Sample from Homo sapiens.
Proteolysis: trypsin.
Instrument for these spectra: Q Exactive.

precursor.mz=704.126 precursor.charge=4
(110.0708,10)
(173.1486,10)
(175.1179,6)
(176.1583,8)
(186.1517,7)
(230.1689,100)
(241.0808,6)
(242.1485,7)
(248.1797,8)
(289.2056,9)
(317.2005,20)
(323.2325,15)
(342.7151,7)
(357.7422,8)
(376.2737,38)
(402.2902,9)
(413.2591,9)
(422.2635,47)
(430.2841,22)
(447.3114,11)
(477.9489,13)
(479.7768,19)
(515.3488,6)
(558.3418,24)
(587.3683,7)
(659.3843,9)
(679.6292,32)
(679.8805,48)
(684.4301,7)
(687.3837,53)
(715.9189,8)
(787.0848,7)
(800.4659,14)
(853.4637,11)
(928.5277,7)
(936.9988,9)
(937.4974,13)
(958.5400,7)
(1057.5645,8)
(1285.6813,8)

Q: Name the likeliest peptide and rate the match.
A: (tmt)-SIQEIQELDK(tmt)DDES(ph)LRK(tmt) (prob. 0.99)

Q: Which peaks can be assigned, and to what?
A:
  230.1689 cleaved tag
  242.1485 int(IQ)
  289.2056 a1
  317.2005 b1
  323.2325 y3^2+
  357.7422 y4-98^2+
  376.2737 y1
  402.2902 a2
  422.2635 y5-98^2+
  430.2841 b2
  479.7768 y6-98^2+
  515.3488 y2-17
  558.3418 b3
  659.3843 a4
  679.6292 parent-98^4+
  679.8805 parent-98^4+ M+1
  687.3837 b4
  715.9189 y8-98^2+
  800.4659 b5
  928.5277 b6
  936.9988 b12^2+
  937.4974 b12^2+ M+1
  958.5400 y6-98
  1057.5645 b7
  1285.6813 b9

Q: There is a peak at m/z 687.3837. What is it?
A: For m/z 687.3837, the assignment is b4: the first 4 residues (SIQE), charge 1+.

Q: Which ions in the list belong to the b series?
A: b1, b2, b3, b4, b5, b6, b7, b9 and b12.

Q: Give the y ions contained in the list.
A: y1 and y3.

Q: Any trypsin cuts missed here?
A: 2 left uncut: after K10 and R16.